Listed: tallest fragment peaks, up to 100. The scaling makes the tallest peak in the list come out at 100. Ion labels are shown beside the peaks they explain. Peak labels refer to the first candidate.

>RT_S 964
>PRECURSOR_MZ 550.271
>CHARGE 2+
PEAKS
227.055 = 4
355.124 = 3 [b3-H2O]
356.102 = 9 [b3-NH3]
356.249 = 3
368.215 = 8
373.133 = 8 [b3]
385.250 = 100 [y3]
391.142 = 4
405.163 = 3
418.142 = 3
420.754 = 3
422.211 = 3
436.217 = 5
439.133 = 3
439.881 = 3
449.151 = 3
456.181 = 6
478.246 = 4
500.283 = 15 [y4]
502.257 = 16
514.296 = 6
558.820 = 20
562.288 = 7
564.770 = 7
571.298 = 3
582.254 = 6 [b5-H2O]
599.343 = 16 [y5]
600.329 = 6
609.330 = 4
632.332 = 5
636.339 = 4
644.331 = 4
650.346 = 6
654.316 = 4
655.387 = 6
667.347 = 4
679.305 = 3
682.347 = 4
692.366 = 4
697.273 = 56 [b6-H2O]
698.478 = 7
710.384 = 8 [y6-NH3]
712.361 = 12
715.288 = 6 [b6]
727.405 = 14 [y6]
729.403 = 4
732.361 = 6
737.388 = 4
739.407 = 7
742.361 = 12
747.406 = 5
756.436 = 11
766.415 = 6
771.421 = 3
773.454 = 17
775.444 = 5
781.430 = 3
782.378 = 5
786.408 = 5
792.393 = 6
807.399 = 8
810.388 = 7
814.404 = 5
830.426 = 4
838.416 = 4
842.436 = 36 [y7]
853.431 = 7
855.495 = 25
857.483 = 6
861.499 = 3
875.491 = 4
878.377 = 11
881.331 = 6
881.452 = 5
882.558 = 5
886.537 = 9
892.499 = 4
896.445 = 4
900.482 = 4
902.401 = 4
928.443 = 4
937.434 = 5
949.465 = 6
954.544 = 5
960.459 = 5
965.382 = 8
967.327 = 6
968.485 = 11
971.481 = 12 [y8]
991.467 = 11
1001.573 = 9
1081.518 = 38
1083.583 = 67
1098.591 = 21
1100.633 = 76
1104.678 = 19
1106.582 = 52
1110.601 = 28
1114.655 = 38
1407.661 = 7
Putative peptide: QEDQVDPRL
Reliability: firm, 99%
Calculated monoisotopic mass: 1098.5306 Da
Explained intensity: 26%
Source protein: Vitamin K-dependent protein C (PROC, P04070)
Species: Homo sapiens
Observed mass: 1098.527 Da
Order not shown by the fragments: P7-L9

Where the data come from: The analysed material came from Homo sapiens. Sample details: material: pleural effusion cells; clinical group: epithelioid malignant pleural mesothelioma; extract: HLA class I peptides (W6/32 immunoprecipitation). No protease digestion was performed before the peptides were measured. Instrument = Bruker Daltonics timsTOF series.